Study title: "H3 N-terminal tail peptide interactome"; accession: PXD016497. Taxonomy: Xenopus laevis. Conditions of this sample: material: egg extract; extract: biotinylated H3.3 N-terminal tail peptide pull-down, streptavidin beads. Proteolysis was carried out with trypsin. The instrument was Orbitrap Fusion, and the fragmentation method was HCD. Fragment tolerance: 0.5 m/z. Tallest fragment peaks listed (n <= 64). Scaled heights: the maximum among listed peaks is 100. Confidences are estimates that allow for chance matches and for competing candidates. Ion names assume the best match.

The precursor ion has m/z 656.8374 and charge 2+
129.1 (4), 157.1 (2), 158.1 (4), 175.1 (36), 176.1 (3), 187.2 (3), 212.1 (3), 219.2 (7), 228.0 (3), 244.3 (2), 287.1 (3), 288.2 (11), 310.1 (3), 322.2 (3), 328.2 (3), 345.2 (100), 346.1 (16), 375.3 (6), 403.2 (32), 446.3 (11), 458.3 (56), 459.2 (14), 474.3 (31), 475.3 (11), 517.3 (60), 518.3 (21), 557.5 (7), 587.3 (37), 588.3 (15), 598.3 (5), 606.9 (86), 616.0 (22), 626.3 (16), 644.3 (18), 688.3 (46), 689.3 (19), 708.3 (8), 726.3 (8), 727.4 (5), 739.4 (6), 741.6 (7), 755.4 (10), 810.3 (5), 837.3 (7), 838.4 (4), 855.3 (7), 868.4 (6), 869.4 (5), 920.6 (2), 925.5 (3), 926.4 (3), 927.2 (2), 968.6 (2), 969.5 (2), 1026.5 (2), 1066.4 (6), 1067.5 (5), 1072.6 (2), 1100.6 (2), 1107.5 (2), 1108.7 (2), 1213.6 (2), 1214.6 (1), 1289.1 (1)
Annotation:
  175.1 y1 +R
  288.2 y2 +I
  345.2 y3 +G
  458.3 y4 +L
  587.3 y5 +E
  688.3 y6 +T
  1066.4 y9 +RAC(triox)
  1213.6 y10 +F
  403.2 b3 +VFR
  474.3 b4 +A
  726.3 b6 +C(triox)T
  855.3 b7 +E
  157.1 y1-H2O
  158.1 y1-NH3
  328.2 y3-NH3
  598.3 y10-H2O^2
  708.3 b6-H2O
  837.3 b7-H2O
  219.2 a2
  375.3 a3
  446.3 a4
  459.2 y4 13C
  475.3 b4 13C
  588.3 y5 13C
  689.3 y6 13C
  727.4 b6 13C
  1214.6 y10 13C
Peptide: VFRAC(triox)TELGIR
Estimated probability: 0.90
PTMs: trioxidation on C5
Chemical formula: C55H93N17O18S
Mass error: -0.2 ppm
Bonds covered: 10 of 10
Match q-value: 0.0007
Residues whose order the peaks leave open: none